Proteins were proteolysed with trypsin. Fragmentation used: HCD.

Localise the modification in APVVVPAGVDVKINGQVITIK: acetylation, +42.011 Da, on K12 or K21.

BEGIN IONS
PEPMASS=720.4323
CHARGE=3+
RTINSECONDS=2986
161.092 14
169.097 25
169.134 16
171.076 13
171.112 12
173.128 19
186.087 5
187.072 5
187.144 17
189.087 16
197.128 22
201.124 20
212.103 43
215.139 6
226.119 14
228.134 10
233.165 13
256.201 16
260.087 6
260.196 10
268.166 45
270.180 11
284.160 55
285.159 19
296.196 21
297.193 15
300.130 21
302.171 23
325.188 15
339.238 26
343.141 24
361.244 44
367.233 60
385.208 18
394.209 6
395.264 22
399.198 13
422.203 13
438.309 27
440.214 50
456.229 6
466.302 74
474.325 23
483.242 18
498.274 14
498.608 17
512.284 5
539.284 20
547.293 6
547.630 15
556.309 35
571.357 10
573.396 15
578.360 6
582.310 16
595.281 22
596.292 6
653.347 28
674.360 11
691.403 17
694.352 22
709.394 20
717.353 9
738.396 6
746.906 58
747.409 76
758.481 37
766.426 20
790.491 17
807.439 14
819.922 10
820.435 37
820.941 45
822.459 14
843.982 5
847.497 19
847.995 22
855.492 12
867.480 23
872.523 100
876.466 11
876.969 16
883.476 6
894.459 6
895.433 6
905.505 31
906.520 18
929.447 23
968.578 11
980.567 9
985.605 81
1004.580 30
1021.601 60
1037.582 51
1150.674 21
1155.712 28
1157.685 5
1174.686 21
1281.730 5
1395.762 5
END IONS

Looking at y3 at 361.244, y8 at 872.523 and y9 at 985.605, the match is with K12, not with K21. Site = K12; peptide = APVVVPAGVDVK(+42.01)INGQVITIK.

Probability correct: 90%
Identified fragments: b2 (169.097); internal-PAG (226.119); internal-AGV (228.134); y2 (260.196); b3 (268.166); internal-PVV (296.196); internal-NGQ (300.130); internal-VPAG (325.188); a4 (339.238); y3 (361.244); b4 (367.233); internal-DVK(+42.01) (385.208); internal-PVVV (395.264); internal-NGQV (399.198); a5 (438.309); internal-PAGVD (440.214); b5 (466.302); y4 (474.325); internal-PAGVDV (539.284); y5 (573.396); y10++ (578.360); y7 (758.481); b9 (790.491); y16++ (847.497); y16++ isotope (847.995); y8-NH3 (855.492); y8 (872.523); b10 (905.505); y9-NH3 (968.578); y9 (985.605); b11 (1004.580); y10 (1155.712); b12 (1174.686)